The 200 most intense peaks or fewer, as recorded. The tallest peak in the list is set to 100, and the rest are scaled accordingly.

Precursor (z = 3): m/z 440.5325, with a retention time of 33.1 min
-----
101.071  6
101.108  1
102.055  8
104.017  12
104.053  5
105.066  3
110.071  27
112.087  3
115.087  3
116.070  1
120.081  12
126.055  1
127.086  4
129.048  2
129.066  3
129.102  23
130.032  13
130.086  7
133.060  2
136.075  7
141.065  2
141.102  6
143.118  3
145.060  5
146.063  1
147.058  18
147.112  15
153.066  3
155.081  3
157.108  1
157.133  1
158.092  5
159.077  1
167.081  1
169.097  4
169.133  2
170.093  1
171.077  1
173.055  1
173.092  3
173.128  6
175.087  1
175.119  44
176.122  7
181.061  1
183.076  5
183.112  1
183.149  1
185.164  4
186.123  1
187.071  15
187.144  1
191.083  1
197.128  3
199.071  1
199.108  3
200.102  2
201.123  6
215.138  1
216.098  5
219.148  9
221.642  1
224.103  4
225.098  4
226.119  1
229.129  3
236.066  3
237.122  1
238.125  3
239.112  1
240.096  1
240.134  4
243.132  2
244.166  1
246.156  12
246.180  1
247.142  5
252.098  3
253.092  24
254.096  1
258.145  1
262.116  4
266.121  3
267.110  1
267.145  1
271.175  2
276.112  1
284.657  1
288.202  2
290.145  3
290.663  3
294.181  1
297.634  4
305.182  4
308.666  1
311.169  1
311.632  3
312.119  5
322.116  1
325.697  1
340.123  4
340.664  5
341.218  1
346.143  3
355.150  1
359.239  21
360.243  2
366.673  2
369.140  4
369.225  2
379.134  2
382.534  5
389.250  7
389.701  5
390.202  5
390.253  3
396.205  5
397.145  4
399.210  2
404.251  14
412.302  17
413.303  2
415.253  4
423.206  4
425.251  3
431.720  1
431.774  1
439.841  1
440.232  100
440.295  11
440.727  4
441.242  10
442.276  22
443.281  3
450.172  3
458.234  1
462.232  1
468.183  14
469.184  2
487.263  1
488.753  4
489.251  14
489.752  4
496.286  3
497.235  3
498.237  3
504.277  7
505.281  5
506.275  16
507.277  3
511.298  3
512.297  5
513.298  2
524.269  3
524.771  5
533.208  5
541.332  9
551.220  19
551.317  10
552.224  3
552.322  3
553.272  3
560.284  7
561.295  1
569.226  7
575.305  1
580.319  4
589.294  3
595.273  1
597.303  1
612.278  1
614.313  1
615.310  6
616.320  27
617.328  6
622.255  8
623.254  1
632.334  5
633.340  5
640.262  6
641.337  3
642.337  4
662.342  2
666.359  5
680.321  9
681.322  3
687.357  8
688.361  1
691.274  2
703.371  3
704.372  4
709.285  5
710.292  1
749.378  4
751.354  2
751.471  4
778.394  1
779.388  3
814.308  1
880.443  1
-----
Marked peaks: 175.119 y1 +R; 246.156 y2 +A; 359.239 y3 +L; 506.275 y4 +M[+15.9949]; 680.321 y5 +C[+71.0371]; 340.664 y5++; 751.354 y6 +A; 253.092 b2 +DH; 340.123 b3 +S; 397.145 b4 +G; 468.183 b5 +A; 569.226 b6 +T; 640.262 b7 +A; 814.308 b8 +C[+71.0371]; 157.108 y1-H2O; 158.092 y1-NH3; 229.129 y2-NH3; 442.276 y4-CH4SO; 489.251 y4-NH3; 616.320 y5-CH4SO; 308.666 y5-CH4SO++; 687.357 y6-CH4SO; 322.116 b3-H2O; 379.134 b4-H2O; 450.172 b5-H2O; 551.220 b6-H2O; 276.112 b6-H2O++; 622.255 b7-H2O; 311.632 b7-H2O++; 225.098 a2; 216.098 internal SGA; 104.053 immonium M; 110.071 immonium H; 112.087 immonium R-NH3; 176.122 y1 isotope; 254.096 b2 isotope; 360.243 y3 isotope; 443.281 y4-CH4SO isotope; 469.184 b5 isotope; 507.277 y4 isotope; 552.224 b6-H2O isotope; 617.328 y5-CH4SO isotope; 623.254 b7-H2O isotope; 681.322 y5 isotope; 688.361 y6-CH4SO isotope
Proposed sequence: DHSGATAC[+71.0371]M[+15.9949]LAR, 90%
Bonds covered: 10 of 11
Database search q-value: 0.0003
Protein match: Ankyrin repeat and SAM domain-containing protein 3 (Anks3, Q9CZK6)

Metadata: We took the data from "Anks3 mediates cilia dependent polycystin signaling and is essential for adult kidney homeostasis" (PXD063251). This one is from Mus musculus. Conditions of this sample: strain: Pkd1 flox/flox; Pax8rtTA; TetOCre; material: primary kidney cell culture; extract: anti-Anks3 immunoprecipitate, 75 kDa gel band. The proteins were cleaved with trypsin. Spectrometer: Q Exactive Plus.